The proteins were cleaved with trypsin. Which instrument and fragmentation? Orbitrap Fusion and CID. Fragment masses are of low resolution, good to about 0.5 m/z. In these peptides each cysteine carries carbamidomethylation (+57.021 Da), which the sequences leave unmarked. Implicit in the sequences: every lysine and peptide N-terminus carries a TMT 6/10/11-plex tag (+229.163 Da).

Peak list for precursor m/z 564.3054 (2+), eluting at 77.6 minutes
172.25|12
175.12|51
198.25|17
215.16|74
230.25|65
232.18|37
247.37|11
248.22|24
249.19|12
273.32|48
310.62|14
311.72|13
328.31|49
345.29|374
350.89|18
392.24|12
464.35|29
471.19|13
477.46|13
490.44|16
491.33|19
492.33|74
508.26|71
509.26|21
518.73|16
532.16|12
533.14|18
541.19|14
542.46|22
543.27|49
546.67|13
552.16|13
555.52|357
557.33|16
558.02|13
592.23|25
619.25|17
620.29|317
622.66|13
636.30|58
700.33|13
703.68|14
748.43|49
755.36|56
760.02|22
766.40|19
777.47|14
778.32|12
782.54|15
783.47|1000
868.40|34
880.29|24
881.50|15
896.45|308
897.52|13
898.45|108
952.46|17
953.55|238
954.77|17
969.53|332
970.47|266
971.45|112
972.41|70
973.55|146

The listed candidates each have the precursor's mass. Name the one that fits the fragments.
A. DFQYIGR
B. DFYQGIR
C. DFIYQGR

Answer: A, DFQYIGR.

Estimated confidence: firm, 99%
Peak identities: 175.12 (y1); 215.16 (y2-NH3); 232.18 (y2); 328.31 (y3-NH3); 345.29 (y3 or b1); 464.35 (a2); 492.33 (b2); 508.26 (y4); 509.26 (y4 iso1); 555.52 (precursor-H2O²⁺); 592.23 (a3); 620.29 (b3); 636.30 (y5); 755.36 (a4); 783.47 (y6); 896.45 (b5); 897.52 (b5 iso1); 953.55 (b6)